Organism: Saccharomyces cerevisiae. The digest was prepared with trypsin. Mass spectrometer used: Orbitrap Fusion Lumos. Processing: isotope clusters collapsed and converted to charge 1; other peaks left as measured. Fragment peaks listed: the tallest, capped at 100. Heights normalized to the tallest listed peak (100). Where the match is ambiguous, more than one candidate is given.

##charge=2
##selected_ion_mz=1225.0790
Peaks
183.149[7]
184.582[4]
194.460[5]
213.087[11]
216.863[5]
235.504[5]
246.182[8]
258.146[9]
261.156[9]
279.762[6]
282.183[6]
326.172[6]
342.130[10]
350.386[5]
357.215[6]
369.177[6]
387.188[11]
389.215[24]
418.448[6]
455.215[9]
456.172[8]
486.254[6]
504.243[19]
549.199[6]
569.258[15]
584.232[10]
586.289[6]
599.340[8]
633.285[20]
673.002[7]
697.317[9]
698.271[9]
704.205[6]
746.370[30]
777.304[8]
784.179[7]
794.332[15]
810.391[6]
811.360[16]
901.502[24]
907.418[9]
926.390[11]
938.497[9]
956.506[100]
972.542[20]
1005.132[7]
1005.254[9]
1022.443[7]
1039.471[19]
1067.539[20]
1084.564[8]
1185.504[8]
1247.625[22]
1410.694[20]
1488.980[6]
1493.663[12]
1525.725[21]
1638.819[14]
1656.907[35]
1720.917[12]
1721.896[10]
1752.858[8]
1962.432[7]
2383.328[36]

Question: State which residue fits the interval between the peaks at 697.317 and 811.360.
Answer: The difference is 114.043, which corresponds to asparagine (N), residue mass 114.043.

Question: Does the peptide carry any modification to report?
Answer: None.

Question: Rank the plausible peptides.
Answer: LPDENQNLDYYQPLLEDGANK
Posterior probability: 99%

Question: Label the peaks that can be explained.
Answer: {"y2": 261.16, "y4": 389.22, "y5": 504.24, "y6": 633.29, "y7": 746.37, "y9": 956.51, "y10": 1084.56, "y11": 1247.63, "y12": 1410.69, "y13": 1525.73, "y14": 1638.82, "y15": 1752.86, "b3": 326.17, "b4": 455.22, "b5": 569.26, "b6": 697.32, "b7": 811.36, "b9": 1039.47, "b12": 1493.66, "y9-H2O": 938.50, "y10-NH3": 1067.54, "b7-NH3": 794.33, "b8-NH3": 907.42, "b9-NH3": 1022.44, "b10-NH3": 1185.50, "a2": 183.15, "internal PD": 213.09, "internal PDE": 342.13, "internal PDEN": 456.17, "internal PDENQ": 584.23, "internal PDENQN": 698.27}

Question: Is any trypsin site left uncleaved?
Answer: Zero.